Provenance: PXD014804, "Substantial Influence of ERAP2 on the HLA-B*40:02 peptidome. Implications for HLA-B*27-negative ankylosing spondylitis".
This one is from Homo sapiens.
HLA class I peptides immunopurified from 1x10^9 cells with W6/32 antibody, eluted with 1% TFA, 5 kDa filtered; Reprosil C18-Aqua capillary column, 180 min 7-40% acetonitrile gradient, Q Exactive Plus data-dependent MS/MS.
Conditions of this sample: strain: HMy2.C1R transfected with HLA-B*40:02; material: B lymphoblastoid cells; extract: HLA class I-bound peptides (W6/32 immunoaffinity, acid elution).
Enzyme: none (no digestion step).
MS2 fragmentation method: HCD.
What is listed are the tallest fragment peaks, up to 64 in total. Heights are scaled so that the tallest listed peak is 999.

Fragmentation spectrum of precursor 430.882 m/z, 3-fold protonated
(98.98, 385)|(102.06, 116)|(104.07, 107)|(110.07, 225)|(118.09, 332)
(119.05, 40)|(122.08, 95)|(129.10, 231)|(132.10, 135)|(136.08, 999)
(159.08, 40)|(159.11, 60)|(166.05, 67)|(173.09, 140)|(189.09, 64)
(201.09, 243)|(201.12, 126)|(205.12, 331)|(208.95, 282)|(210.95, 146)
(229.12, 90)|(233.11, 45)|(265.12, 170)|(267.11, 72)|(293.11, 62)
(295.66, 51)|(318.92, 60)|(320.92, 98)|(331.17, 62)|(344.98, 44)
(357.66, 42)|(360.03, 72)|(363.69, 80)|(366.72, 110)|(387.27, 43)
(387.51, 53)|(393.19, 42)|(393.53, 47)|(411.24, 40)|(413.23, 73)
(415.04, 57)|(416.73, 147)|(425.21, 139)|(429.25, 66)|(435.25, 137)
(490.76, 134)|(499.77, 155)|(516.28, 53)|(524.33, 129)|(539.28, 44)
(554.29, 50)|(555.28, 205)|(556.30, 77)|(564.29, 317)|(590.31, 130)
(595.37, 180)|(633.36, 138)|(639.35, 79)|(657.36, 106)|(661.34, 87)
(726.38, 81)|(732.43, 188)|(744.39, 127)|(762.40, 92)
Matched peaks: 132.10 -> y1, 387.27 -> y3, 524.33 -> y4, 595.37 -> y5, 732.43 -> y6, 366.72 -> y6(2+), 435.25 -> y7(2+), 499.77 -> y8(2+), 564.29 -> y9(2+), 293.11 -> b2, 490.76 -> y8-H2O(2+), 555.28 -> y9-H2O(2+), 265.12 -> a2, 425.21 -> prec-NH3(3+), 102.06 -> E immonium, 110.07 -> H immonium, 136.08 -> Y immonium
Candidate sequences:
#1 YEEHHAHRVL [0.99]
Modifications: none
Molecular formula: C57H83N19O16
Monoisotopic mass: 1289.6265 Da
Bonds covered: 8 of 9
Source protein: Xaa-Arg dipeptidase (PM20D2, Q8IYS1)
Protein positions: 53-62
Measured neutral mass: 1289.624 Da
Residues the ladder does not order: R8-V9